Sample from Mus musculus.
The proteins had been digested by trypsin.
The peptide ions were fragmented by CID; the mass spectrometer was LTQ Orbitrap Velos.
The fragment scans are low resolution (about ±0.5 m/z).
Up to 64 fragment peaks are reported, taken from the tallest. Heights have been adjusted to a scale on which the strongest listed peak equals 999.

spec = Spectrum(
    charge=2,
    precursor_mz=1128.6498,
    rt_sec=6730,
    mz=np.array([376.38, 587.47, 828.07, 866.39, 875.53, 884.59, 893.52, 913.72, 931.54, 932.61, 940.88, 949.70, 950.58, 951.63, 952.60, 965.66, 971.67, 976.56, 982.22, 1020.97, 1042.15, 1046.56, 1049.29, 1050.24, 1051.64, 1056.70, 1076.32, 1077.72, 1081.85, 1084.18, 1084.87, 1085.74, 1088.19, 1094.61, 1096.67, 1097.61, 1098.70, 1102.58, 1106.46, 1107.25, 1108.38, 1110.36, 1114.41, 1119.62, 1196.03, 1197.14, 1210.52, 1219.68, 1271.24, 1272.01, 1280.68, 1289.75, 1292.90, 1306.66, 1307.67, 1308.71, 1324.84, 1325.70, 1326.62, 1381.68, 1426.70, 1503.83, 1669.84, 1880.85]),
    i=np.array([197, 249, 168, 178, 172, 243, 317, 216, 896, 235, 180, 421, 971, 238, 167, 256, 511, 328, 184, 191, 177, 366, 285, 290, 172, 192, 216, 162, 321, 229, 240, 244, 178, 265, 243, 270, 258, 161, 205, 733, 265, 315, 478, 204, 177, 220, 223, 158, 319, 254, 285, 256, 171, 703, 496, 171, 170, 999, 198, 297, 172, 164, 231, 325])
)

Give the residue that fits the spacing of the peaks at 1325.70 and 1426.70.
The gap equals 101.00 and corresponds to threonine (T), which has a residue mass of 101.05.

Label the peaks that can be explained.
y1: 376.38
b1: 587.47
b9²⁺: 828.07
b10²⁺: 884.59
y5: 931.54
b4: 950.58
b4 iso1: 951.63
y6: 1046.56
b5: 1097.61
parent-H2O²⁺: 1119.62
y8-NH3: 1289.75
y8: 1306.66
y8 iso1: 1307.67
b7: 1325.70
b7 iso1: 1326.62
b8: 1426.70
y11: 1669.84
b11: 1880.85

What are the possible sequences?
(+229.16)-K(+229.16)FTDFIDTC(+125.05)LIK(+229.16)
Confidence: 0.99

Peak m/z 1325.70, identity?
The ion b7 gives the peak at m/z 1325.70; it corresponds to the first 7 residues (KFTDFID), charge 1+.

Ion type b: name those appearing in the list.
b1, b4, b5, b7, b8, b9, b10 and b11.

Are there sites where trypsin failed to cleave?
Missed cleavage count: 1; located after K1.

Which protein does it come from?
Misshapen-like kinase 1 (Mink1, Q9JM52), residues 261 to 272.